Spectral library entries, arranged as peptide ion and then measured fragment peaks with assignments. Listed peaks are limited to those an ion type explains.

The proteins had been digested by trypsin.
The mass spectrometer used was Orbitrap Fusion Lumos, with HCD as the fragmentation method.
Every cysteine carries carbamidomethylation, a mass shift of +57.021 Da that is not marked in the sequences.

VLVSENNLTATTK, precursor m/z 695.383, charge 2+
185.165 85 a2
213.160 100 b2
420.240 20 y4
521.296 22 y5
539.776 17 y10++
862.459 17 y8
991.501 32 y9
1078.535 70 y10
1177.606 32 y11
Conf.: 0.99